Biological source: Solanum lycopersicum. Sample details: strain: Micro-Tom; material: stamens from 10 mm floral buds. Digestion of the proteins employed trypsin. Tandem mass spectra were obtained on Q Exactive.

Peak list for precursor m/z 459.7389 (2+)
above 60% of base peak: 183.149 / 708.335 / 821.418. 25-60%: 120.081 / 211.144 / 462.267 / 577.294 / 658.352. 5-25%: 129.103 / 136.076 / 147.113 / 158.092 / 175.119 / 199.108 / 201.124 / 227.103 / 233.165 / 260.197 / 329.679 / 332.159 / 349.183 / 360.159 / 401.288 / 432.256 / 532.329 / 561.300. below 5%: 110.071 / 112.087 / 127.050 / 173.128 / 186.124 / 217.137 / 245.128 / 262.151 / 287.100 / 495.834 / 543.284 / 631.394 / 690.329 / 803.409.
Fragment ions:
175.119,y1 +R
262.151,y2 +S
349.183,y3 +S
462.267,y4 +L
577.294,y5 +D
708.335,y6 +M
821.418,y7 +L
211.144,b2 +PL
158.092,y1-17
245.128,y2-17
332.159,y3-17
690.329,y6-18
803.409,y7-18
183.149,a2
173.128,internal LS-28
201.124,internal LS
360.159,internal LMD
112.087,imm R-17
Top candidate: PLMDLSSR
Probability correct: 99%
Modified residues: none
Calculated monoisotopic mass: 917.4641 Da
Error: -0.9 ppm
From protein: Uncharacterized protein (A0A3Q7ENG6)
Protein positions: 138-145
Protein's organism: Solanum lycopersicum
Neutral mass: 917.463 Da
Order taken from the database: none